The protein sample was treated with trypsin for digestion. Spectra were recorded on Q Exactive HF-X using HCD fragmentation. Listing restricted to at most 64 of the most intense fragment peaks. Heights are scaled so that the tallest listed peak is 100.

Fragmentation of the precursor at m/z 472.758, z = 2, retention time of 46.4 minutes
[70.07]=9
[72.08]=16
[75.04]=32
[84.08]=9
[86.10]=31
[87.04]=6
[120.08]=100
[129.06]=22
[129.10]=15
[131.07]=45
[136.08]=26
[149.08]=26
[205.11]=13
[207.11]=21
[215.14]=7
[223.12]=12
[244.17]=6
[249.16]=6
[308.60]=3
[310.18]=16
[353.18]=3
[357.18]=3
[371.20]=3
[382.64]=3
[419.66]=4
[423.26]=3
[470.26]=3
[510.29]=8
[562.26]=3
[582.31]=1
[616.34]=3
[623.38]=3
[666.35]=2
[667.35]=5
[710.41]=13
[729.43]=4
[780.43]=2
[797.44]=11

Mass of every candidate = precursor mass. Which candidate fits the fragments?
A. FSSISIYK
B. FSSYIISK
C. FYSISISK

FSSISIYK, candidate A. For the b and y ions, the match counts are 6 for A, 3 for B and 1 for C.

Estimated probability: 99%
Assigned peaks: 84.08 is immonium K-NH3 | 86.10 is immonium L/I | 120.08 is immonium F | 129.10 is y_1-H2O | 136.08 is immonium Y | 207.11 is a_2 | 310.18 is y_2 | 423.26 is y_3 | 510.29 is y_4 | 623.38 is y_5 | 710.41 is y_6 | 797.44 is y_7